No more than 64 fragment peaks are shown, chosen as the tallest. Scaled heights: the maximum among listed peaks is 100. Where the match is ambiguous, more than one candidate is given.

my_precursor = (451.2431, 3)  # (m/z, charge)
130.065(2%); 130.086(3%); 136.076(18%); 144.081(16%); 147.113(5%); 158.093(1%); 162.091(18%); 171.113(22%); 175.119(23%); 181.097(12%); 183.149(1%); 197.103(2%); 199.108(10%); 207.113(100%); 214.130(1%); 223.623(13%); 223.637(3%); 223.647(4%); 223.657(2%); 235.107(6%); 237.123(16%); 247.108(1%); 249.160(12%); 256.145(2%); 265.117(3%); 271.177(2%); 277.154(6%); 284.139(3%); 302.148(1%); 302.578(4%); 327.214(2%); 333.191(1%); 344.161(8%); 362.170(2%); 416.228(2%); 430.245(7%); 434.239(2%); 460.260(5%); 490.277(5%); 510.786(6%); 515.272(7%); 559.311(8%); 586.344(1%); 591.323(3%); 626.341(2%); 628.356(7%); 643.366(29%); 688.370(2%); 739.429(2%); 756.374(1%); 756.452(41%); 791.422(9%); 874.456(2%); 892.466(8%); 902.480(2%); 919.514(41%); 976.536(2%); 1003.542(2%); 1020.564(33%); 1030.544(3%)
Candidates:
1. SFPTYLGRPWK, 99%
Intensity explained: 75%
Backbone bonds with an ion: 9 of 10
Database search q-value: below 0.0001
Precursor neutral mass: 1350.707 Da
Residues whose order the peaks leave open: S1-F2
Assigned peaks:
147.113 y_1 +K
333.191 y_2 +W
430.245 y_3 +P
586.344 y_4 +R
643.366 y_5 +G
756.452 y_6 +L
919.514 y_7 +Y
460.260 y_7++
1020.564 y_8 +T
510.786 y_8++
559.311 y_9++ +P
235.107 b_2 +SF
130.086 y_1-NH3
626.341 y_5-NH3
739.429 y_6-NH3
902.480 y_7-NH3
1003.542 y_8-NH3
207.113 a_2
171.113 internal LG
181.097 internal PT-H2O
199.108 internal PT
214.130 internal GR
237.123 internal TY-CO
247.108 internal TY-H2O
249.160 internal YL-CO
256.145 internal PW-CO
265.117 internal TY
277.154 internal YL
284.139 internal PW
327.214 internal LGR
344.161 internal PTY-H2O
362.170 internal PTY
490.277 internal YLGR
136.076 imm Y

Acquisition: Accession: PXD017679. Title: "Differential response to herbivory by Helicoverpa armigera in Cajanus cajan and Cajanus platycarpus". Sampled organism(s): Cajanus cajan. Sample details: material: leaf. Digestion protease: trypsin. For these measurements the instrument was Q Exactive HF.